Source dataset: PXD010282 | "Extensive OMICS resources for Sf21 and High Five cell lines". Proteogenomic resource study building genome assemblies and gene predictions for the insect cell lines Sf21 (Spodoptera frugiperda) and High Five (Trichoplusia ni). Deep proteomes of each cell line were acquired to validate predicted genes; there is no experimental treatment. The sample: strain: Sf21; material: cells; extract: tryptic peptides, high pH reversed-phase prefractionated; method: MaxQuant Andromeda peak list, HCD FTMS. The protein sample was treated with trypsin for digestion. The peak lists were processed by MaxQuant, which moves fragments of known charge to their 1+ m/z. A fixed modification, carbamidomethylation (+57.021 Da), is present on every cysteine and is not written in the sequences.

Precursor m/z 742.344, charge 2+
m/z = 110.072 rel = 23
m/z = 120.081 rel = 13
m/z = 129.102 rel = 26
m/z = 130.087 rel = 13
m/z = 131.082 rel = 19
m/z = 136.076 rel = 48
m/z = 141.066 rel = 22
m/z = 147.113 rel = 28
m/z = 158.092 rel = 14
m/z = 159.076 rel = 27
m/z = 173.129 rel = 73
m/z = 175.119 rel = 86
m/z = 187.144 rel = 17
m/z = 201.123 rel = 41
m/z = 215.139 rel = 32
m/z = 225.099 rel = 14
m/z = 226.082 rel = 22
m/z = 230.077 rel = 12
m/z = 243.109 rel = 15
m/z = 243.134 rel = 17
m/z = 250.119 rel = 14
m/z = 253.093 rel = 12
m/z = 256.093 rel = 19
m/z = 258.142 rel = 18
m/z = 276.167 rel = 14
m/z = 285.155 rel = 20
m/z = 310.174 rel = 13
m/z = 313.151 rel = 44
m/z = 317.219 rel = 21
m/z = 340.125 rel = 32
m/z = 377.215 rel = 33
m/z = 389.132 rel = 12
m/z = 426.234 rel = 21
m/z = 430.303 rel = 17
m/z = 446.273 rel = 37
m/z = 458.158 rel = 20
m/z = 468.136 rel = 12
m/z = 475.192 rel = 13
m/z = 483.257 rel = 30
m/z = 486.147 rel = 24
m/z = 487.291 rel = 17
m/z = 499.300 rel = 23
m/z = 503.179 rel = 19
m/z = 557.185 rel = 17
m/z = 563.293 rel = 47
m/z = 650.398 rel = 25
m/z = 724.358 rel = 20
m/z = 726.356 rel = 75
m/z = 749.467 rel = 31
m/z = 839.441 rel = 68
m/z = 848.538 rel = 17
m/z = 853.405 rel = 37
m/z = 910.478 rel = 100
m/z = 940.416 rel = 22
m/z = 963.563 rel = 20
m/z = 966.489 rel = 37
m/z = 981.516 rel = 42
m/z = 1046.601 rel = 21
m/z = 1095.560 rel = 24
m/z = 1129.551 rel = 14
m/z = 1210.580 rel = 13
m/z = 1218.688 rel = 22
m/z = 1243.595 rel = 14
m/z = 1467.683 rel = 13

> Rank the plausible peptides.
ASDDNAALYWTTR
Est. probability: 0.99
Other candidates: none

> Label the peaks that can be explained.
131.082 (a2) | 136.076 (Y immonium) | 141.066 (b2-H2O) | 158.092 (y1-NH3) | 159.076 (b2) | 175.119 (y1) | 230.077 (int DN) | 256.093 (b3-H2O) | 276.167 (y2) | 377.215 (y3) | 389.132 (b4) | 486.147 (b5-NH3) | 503.179 (b5) | 557.185 (b6-NH3) | 563.293 (y4) | 726.356 (y5) | 839.441 (y6) | 910.478 (y7) | 981.516 (y8) | 1095.560 (y9) | 1210.580 (y10)